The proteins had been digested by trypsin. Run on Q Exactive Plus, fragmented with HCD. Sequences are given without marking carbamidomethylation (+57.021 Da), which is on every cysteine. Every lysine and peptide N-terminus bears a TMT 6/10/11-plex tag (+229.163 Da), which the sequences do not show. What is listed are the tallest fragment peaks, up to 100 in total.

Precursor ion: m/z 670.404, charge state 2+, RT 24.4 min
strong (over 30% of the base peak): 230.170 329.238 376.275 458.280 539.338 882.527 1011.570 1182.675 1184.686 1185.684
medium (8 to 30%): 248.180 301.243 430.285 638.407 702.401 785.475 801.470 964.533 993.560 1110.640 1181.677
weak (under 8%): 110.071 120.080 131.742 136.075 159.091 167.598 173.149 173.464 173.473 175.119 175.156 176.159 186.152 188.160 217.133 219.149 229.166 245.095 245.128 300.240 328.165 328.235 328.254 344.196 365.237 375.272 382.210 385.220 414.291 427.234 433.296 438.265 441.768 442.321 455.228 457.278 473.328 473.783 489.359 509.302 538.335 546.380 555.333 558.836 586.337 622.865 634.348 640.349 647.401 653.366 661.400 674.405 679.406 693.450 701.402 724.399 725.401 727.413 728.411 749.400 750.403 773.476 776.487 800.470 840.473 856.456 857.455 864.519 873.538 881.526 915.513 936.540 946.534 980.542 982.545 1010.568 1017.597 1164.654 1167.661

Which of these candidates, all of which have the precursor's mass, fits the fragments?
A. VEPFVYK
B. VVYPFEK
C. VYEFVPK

The peptide is VEPFVYK (A). Totals of matched b and y ions: 13 for A, 4 for B and 5 for C.

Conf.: 0.99
Annotation:
| m/z | ion |
|---|---|
| 882.527 | y5 |
| 458.280 | b2 |
| 230.170 | cleaved tag |
| 329.238 | b1 |
| 539.338 | y2 |
| 376.275 | y1 |
| 1011.570 | y6 |
| 301.243 | a1 |
| 801.470 | b5 |
| 430.285 | a2 |
| 638.407 | y3 |
| 702.401 | b4 |
| 964.533 | b6 |
| 993.560 | y6-H2O |
| 785.475 | y4 |
| 773.476 | a5 |
| 661.400 | parent-H2O(2+) |
| 674.405 | a4 |
| 120.080 | imm F |
| 555.333 | b3 |
| 344.196 | internal PFV |
| 245.128 | internal PF |
| 136.075 | imm Y |
| 936.540 | a6 |
| 217.133 | internal PF-CO |
| 441.768 | y5(2+) |